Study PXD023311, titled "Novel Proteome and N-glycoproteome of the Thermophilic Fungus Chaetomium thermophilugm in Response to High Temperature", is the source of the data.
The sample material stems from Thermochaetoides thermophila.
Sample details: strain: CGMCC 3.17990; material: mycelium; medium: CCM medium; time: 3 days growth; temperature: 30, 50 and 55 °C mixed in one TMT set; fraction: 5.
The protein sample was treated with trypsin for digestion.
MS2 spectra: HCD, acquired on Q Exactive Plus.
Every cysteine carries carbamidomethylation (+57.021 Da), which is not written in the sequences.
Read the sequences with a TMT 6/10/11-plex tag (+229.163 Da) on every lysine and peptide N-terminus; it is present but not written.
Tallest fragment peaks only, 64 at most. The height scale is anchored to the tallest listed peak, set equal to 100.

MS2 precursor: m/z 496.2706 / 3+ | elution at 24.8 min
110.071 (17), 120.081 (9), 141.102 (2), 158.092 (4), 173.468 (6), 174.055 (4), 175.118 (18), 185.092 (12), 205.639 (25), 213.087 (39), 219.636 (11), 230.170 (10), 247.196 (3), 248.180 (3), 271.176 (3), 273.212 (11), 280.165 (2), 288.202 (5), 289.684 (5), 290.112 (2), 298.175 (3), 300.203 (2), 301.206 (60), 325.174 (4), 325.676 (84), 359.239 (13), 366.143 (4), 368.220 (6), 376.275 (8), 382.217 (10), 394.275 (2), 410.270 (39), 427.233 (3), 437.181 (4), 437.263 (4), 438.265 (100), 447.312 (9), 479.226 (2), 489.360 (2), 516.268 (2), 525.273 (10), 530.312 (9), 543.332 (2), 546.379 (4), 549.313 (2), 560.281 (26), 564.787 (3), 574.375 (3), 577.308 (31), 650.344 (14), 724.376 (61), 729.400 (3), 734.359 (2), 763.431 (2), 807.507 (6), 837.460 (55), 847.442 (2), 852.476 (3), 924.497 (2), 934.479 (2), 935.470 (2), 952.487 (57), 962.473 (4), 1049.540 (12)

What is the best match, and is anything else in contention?
1. AHPDLFW[Dioxidation]ALR (confidence 90%)

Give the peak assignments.
110.071 immonium H
120.081 immonium F
158.092 y1-NH3
175.118 y1
185.092 int. PD-CO
213.087 int. PD
219.636 b2++
230.170 tag ion
271.176 y2-NH3
273.212 a1
288.202 y2
290.112 int. W[Dioxidation]A
301.206 b1
325.676 b4++
359.239 y3
366.143 int. FW[Dioxidation]
382.217 b5++
410.270 a2
437.181 int. FW[Dioxidation]A
438.265 b2
479.226 int. LFW[Dioxidation]
516.268 y8-H2O++
525.273 y8++
560.281 y4-NH3
564.787 b7++
577.308 y4
650.344 b4
724.376 y5
763.431 b5
837.460 y6
934.479 y7-H2O
952.487 y7
1049.540 y8

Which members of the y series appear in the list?
y1, y2, y3, y4, y5, y6, y7 and y8.